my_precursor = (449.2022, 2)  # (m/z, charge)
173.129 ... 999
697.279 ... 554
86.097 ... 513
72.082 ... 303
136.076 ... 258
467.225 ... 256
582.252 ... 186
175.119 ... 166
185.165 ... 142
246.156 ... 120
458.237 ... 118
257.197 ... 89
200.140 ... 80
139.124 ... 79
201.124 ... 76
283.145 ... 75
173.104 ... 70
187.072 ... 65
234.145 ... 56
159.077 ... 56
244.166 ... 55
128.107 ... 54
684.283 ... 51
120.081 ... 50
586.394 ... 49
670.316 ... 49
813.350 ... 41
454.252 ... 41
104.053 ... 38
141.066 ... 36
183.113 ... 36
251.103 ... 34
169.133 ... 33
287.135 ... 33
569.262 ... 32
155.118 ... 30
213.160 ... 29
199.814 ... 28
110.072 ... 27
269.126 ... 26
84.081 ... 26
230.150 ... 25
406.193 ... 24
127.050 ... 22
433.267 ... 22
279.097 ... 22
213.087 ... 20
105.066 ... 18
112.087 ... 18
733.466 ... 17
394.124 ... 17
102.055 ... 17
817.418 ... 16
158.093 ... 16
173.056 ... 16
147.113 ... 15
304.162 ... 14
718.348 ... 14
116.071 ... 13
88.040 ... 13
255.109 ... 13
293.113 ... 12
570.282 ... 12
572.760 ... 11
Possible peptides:
1. SIDDYER - almost certain, 99%
Calculated mass: 896.3876 Da
Bonds covered: 5 of 6
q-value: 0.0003
Source protein: Uncharacterized protein (FUT82_10905, A0A0B7GVF9)
Protein positions: 347-353
Order not fixed by the main ion series: S1-I2
Ions assigned: 175.119 y1+ | 304.162 y2+ | 467.225 y3+ | 582.252 y4+ | 697.279 y5+ | 201.124 b2+ | 158.093 y1-NH3+ | 287.135 y2-NH3+ | 183.113 b2-H2O+ | 173.129 a2+ | 251.103 DY-CO internal | 279.097 DY internal | 293.113 YE internal | 394.124 DDY internal | 86.097 L/I immonium | 88.040 D immonium | 102.055 E immonium | 112.087 R-NH3 immonium | 136.076 Y immonium

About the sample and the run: Sample details: organism: Treponema phagedenis; material: cell pellet. The sample was digested using trypsin. The mass spectrometer used for acquisition was Q Exactive.